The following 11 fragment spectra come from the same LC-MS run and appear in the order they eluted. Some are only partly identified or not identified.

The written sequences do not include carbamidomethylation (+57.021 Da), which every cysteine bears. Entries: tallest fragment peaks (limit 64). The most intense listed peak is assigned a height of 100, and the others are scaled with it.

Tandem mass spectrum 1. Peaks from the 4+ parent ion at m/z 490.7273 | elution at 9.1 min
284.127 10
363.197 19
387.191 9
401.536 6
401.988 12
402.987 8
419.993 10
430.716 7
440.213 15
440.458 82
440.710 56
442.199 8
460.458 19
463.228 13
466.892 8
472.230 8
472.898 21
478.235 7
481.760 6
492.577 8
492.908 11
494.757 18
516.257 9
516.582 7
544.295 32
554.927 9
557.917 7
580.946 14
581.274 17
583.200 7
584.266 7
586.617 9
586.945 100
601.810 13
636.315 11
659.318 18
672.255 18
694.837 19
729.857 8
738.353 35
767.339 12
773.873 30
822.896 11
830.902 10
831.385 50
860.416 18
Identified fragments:
363.20,y10^3+
387.19,y7^2+
401.54,y11^3+
430.72,y8^2+
440.21,y17^4+
442.20,b13^3+
492.58,y14^3+
492.91,y14^3+ iso1
494.76,y9^2+
516.26,y15^3+
544.30,y10^2+
586.62,y17^3+
601.81,y11^2+
636.32,y6
659.32,y12^2+
694.84,y13^2+
738.35,y14^2+
773.87,y15^2+
830.90,y16^2+
860.42,y8
Call: SN(+0.98)PNASADDVKSHAESTTK
Assignment confidence: uncertain
Could also be: SNPN(+0.98)ASADDVKSHAESTTK [outside chance]
The fragments leave the site open.

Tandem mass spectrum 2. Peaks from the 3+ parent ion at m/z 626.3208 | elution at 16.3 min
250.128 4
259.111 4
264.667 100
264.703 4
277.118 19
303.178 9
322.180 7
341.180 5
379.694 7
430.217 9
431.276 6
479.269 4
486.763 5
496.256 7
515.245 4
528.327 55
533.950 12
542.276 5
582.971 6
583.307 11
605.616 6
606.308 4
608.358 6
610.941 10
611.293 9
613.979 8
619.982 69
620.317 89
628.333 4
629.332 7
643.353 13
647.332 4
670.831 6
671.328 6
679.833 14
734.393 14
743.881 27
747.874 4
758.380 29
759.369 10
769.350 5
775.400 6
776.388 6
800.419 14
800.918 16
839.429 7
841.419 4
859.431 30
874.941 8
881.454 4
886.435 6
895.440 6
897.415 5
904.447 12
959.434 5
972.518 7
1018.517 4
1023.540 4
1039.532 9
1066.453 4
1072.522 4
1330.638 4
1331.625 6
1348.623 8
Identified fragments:
259.11,b2-H2O
264.67,y4^2+
277.12,b2
303.18,y2
322.18,y5^2+
341.18,internal DPK
379.69,y6^2+
430.22,y7^2+
431.28,y3
486.76,y8^2+
496.26,y12^3+
515.25,internal KEEQ
528.33,y4
533.95,y13^3+
542.28,y9-NH3^2+
582.97,y14^3+
583.31,y14^3+ iso1
606.31,y10-H2O^2+
619.98,precursor-H2O^3+
620.32,precursor-NH3^3+
629.33,b5-H2O
643.35,y5
647.33,b5
670.83,y11-H2O^2+
671.33,y11-NH3^2+
679.83,y11^2+
743.88,y12^2+
758.38,y6
776.39,b6
800.42,y13^2+
800.92,y13^2+ iso1
841.42,y7-H2O
859.43,y7
886.44,b7-H2O
904.45,b7
972.52,y8
1348.62,b11
Call: EFLKEEQLTDDPKQR picked at isotope +1
Assignment confidence: secure

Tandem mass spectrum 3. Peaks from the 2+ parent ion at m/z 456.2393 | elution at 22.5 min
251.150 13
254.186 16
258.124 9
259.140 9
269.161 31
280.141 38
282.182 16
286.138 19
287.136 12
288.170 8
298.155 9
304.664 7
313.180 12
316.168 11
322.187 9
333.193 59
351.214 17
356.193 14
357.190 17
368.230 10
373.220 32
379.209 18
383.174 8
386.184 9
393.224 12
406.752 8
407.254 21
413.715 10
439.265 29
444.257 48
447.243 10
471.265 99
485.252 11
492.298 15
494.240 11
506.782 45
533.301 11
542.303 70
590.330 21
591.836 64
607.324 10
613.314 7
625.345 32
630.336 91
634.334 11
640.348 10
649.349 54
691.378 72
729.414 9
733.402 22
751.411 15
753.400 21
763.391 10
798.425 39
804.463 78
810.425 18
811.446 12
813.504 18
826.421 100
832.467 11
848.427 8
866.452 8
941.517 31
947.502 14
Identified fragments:
251.15,y2-H2O
259.14,a4
269.16,y2
287.14,b4
313.18,y5^2+
368.23,y3
439.27,y4
625.35,y5
753.40,y7
810.43,y8
Call: TGGAWAVIH
Assignment confidence: probable

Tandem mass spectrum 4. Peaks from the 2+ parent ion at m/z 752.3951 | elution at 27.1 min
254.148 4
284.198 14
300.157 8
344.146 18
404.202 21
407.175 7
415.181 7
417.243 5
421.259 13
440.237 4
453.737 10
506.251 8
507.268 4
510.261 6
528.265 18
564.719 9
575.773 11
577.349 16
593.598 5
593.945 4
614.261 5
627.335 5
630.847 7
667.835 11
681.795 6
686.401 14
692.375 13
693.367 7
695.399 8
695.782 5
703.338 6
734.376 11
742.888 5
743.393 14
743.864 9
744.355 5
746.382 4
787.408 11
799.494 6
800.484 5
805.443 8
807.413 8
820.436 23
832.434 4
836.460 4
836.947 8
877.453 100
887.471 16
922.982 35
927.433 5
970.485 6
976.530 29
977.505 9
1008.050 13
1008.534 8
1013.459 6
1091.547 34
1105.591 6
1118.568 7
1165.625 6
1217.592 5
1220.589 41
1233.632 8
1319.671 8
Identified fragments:
284.20,b3
300.16,internal AVE
344.15,internal VED
415.18,internal AVED
421.26,y3
510.26,b5-H2O
528.27,b5
577.35,y5
627.34,b6
692.38,y6
743.39,precursor-H2O^2+
746.38,y7-NH3
820.44,y8
877.45,y9
927.43,b10
976.53,y10
1091.55,y11
1220.59,y12
1319.67,y13
Call: LAVEDVGGAN(+0.98)GVFVR
Assignment confidence: secure

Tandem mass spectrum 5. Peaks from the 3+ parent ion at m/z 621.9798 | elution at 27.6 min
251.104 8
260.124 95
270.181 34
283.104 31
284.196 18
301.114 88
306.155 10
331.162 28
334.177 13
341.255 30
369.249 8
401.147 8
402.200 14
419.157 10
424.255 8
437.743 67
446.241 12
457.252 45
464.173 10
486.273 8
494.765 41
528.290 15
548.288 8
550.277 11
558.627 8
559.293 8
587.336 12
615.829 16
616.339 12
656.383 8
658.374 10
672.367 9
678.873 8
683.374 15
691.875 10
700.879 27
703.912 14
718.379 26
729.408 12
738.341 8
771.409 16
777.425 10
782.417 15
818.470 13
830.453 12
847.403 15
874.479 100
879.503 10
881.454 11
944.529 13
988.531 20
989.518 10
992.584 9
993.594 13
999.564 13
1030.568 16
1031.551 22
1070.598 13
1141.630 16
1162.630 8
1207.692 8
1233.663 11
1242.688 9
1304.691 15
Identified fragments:
260.12,y3
283.10,b3-H2O
284.20,internal GLI
301.11,b3
306.16,internal PHA
331.16,y4
334.18,internal YGL
402.20,y5
424.26,internal PAIAA
446.24,y10^2+
464.17,b4
494.77,y11^2+
550.28,y12-H2O^2+
559.29,y12^2+
587.34,internal PHAPAI
615.83,y13^2+
672.37,y14^2+
683.37,y8
691.88,y15-H2O^2+
700.88,y15^2+
782.42,y16^2+
988.53,y11
Call: DGQYGLIEPHAPAIAAT(-18.01)GT
Assignment confidence: uncertain
Could also be: DGQYGLIEPHAPAIAATGT(-18.01) [outside chance]
The fragments leave the site open.

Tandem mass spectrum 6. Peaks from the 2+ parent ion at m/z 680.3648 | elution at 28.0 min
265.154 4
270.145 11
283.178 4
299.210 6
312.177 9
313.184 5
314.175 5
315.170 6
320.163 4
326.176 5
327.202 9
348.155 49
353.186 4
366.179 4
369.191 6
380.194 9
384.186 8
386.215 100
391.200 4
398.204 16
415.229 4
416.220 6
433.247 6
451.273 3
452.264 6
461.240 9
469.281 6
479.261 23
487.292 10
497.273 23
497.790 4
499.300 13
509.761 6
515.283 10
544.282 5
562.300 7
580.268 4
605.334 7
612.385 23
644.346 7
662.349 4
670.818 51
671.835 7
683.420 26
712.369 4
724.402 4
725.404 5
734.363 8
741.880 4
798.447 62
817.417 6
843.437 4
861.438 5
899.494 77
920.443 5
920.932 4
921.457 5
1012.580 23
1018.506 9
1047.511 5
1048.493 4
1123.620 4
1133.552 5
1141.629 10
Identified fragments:
320.16,a3
348.16,b3
369.19,y4-NH3
386.22,y4
433.25,a4
461.24,b4
497.79,y10-H2O^2+
499.30,y5
544.28,b5-H2O
612.39,y6
683.42,y7
798.45,y8
861.44,b8
899.49,y9
1012.58,y10
1123.62,y11-H2O
1141.63,y11
Call: FAELTN(+0.98)ALIPGGR
Assignment confidence: secure

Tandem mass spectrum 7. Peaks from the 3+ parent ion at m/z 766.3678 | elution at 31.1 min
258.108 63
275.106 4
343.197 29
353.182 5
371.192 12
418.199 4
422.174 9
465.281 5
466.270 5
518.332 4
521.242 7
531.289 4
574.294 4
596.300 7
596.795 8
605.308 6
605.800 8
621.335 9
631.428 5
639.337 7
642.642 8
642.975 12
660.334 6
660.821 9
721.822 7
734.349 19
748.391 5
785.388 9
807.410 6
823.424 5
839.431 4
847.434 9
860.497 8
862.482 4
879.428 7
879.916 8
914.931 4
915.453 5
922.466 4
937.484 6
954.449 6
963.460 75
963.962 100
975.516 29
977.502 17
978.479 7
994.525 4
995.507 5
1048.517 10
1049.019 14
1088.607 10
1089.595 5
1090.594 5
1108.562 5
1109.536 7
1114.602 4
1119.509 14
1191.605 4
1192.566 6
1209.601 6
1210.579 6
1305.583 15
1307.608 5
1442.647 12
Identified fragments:
258.11,b3
343.20,a4
353.18,b4-H2O
371.19,b4
418.20,y4
531.29,y5
621.34,internal PATTIH
660.33,y6
721.82,y12^2+
879.43,y15^2+
914.93,y16^2+
954.45,y17-H2O^2+
963.46,y17^2+
963.96,y17^2+ iso1
1048.52,y19^2+
1049.02,y19^2+ iso1
1119.51,y10
1305.58,y11
1442.65,y12
Call: AEGLPATTIHWGTWDEIGGER picked at isotope +1
Assignment confidence: probable

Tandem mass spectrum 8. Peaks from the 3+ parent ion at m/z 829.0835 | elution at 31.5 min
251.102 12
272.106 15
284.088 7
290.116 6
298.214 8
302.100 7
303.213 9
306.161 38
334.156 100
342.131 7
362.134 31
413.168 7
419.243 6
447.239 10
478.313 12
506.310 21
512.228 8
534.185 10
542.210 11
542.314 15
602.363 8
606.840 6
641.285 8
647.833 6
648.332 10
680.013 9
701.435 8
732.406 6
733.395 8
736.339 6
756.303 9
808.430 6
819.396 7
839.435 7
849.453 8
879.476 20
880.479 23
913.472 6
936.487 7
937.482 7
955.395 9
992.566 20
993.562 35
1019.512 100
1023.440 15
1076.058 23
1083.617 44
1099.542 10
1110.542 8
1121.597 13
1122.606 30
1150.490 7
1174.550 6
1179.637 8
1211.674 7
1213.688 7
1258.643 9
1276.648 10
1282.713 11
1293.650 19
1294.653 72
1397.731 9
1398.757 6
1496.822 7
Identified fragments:
303.21,y2
306.16,a2
334.16,b2
342.13,internal PDE
413.17,internal PDEA
419.24,a3
447.24,b3
542.21,internal PDEAE
542.31,y10^2+
602.36,y5
680.01,y19^3+
701.44,y6
913.47,y17^2+
1019.51,y19^2+
1076.06,y20^2+
1083.62,y10
1211.67,y11
1282.71,y12
1397.73,y13
1496.82,y14
Call: FWLPDEAEVDAQPEGVVLADRK picked at isotope +1
Assignment confidence: secure

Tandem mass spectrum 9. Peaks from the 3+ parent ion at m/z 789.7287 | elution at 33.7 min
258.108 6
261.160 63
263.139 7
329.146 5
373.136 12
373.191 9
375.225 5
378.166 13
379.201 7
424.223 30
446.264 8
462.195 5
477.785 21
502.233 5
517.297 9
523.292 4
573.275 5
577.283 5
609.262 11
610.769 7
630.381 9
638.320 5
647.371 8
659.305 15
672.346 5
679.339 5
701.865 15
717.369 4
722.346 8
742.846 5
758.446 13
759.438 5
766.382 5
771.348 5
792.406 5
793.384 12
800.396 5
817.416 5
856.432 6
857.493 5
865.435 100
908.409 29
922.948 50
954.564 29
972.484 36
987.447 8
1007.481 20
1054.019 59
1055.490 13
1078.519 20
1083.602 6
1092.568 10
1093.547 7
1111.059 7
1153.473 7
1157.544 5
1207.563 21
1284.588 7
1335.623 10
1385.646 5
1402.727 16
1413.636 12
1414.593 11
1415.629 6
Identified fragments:
261.16,b2
263.14,internal YV
375.23,y3
378.17,internal YVD
424.22,b3
446.26,y4
477.79,y9^2+
517.30,y5
523.29,b4
630.38,y6
638.32,b5
717.37,b6-H2O
758.45,y7
766.38,y14^2+
856.43,y16-H2O^2+
865.44,y16^2+
922.95,y17^2+
954.56,y9
972.48,y18^2+
987.45,b8
1054.02,y19^2+
1083.60,y10
1284.59,b11
1413.64,b12
Call: FLYVDPTEPAEEPVQLAAEVK with a sodium ion in place of a proton (+21.982 Da); the site is not settled
Assignment confidence: probable

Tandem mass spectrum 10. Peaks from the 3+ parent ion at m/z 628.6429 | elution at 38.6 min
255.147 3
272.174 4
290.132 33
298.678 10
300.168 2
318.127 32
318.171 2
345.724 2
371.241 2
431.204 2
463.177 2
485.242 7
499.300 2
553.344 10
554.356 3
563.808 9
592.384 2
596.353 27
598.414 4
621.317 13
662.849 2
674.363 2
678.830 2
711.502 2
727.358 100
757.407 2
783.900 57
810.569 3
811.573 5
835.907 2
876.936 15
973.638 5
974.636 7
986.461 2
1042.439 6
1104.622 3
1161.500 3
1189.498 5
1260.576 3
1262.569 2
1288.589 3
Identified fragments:
255.15,y2-NH3
272.17,y2
290.13,a2
298.68,y5^2+
300.17,internal WL
318.13,b2
371.24,y3
431.20,b3
463.18,internal LPDD(+21.98)
485.24,y12^3+
499.30,y4
596.35,y5
621.32,y10^2+
678.83,y11^2+
727.36,y12^2+
783.90,y13^2+
876.94,y14^2+
1042.44,b8
1104.62,y9
1161.50,a9
1189.50,b9
1260.58,a10
1288.59,b10
Call: MWLPDDYVFVPQVPR and a sodium ion in place of a proton (+21.982 Da), position not fixed by the fragments
Assignment confidence: probable

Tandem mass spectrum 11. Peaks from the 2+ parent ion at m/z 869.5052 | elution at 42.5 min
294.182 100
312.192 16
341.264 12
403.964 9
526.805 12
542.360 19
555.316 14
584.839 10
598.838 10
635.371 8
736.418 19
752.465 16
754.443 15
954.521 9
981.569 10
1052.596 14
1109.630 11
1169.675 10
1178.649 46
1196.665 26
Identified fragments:
294.18,internal PLT-H2O
312.19,internal PLT
542.36,y5
752.47,b7
981.57,b10
1109.63,b12
1178.65,b13-H2O
1196.67,b13
Call: VPLELTVTGAAGSPLTVL
Assignment confidence: probable

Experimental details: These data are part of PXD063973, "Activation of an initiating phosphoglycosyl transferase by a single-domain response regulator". The biological material was derived from Myxococcus xanthus DK 1622. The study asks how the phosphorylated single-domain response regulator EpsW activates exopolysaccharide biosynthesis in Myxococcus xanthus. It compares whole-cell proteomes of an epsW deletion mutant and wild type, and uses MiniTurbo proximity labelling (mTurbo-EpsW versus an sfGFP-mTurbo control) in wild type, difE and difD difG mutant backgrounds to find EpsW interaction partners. The sample: strain: DK1622 background; material: cells. The digest was prepared with trypsin. The peptide ions were fragmented by HCD; the mass spectrometer was Orbitrap Exploris 480.